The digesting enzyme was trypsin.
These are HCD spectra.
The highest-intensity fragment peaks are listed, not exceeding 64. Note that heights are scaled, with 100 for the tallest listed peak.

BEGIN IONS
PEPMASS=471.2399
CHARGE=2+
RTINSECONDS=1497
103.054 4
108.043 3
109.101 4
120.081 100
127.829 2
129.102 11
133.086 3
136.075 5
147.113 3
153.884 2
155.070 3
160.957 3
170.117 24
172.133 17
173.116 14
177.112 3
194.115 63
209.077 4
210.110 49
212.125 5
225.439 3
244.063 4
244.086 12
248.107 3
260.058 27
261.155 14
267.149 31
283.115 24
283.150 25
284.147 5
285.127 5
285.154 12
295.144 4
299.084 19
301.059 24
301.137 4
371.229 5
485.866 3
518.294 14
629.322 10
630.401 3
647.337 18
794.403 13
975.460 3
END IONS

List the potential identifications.
FFESGLNK (prob. 98%)

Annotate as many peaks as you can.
{"147.11": "y1", "261.16": "y2", "518.29": "y5", "647.34": "y6", "794.40": "y7", "295.14": "b2", "129.10": "y1-H2O", "629.32": "y6-H2O", "267.15": "a2", "285.15": "GLN internal", "120.08": "imm. F"}

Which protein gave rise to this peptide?
Glycosyltransferase (CD630_02400, Q18CX6), residues 99 to 106.

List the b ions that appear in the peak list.
b2.